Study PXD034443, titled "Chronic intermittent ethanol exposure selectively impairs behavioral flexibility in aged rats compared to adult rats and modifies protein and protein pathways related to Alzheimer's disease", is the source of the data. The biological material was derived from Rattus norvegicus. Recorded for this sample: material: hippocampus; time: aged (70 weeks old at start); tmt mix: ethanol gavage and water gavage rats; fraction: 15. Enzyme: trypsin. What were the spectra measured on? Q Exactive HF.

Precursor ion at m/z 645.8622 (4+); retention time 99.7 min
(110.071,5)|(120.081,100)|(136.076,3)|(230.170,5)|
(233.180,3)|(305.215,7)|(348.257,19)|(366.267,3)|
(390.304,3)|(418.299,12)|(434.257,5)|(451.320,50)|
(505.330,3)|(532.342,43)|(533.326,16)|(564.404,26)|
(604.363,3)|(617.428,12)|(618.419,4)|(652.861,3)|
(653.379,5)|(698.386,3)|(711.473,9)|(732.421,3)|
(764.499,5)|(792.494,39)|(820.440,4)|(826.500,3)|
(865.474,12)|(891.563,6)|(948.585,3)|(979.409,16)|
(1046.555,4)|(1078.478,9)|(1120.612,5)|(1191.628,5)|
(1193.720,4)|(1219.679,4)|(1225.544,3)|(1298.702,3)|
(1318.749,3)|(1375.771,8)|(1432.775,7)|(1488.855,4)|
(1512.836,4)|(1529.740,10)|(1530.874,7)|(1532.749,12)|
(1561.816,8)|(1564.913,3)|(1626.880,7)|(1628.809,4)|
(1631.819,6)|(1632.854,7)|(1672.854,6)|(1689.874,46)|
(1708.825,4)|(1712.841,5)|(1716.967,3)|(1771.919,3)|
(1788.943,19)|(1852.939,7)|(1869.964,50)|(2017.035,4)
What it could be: none found